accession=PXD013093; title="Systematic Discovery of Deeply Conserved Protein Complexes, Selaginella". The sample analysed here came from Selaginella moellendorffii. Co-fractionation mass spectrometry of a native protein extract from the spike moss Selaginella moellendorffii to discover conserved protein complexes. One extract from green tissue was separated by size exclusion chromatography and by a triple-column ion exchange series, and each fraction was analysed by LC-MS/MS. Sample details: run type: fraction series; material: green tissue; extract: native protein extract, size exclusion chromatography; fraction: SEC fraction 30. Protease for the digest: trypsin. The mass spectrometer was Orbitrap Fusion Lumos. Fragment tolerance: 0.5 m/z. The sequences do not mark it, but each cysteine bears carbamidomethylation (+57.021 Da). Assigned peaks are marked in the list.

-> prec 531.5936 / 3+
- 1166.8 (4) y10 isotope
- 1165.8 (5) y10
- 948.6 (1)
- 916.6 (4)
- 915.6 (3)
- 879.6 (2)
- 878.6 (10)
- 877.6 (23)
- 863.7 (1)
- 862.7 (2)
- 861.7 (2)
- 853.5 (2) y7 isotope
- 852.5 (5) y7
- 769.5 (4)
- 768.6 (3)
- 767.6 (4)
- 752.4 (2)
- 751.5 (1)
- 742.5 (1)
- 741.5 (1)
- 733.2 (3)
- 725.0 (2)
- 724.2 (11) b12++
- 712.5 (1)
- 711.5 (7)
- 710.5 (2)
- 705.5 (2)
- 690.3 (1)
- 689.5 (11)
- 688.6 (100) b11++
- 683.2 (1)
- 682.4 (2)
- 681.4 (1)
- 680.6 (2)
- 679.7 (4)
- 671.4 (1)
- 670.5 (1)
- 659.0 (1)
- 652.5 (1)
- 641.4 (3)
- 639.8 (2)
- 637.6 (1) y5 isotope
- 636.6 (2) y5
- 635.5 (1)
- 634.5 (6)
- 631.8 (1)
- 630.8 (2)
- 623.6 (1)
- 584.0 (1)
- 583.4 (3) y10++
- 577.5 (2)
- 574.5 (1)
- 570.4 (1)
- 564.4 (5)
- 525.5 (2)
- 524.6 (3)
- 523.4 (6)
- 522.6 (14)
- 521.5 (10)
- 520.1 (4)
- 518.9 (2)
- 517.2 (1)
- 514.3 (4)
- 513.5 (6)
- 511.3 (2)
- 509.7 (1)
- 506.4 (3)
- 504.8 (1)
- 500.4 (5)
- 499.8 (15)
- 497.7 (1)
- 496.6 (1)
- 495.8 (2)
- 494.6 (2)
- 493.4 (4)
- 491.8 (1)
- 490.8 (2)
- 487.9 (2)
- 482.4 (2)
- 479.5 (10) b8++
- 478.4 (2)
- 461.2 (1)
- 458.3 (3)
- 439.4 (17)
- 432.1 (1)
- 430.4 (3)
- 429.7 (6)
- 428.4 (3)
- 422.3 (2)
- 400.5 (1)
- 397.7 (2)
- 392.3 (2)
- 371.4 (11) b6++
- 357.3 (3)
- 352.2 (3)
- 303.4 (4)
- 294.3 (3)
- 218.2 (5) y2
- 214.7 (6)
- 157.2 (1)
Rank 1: RRDPTDTDW[Trp->Kynurenin]LDAK
ID confidence: 0.90
Alternatives: nothing close
Mass error: -0.0 ppm; Bond coverage: 5 of 12; Residues whose order the peaks leave open: R1-D3, P4-D6, T7-D8, W9-D11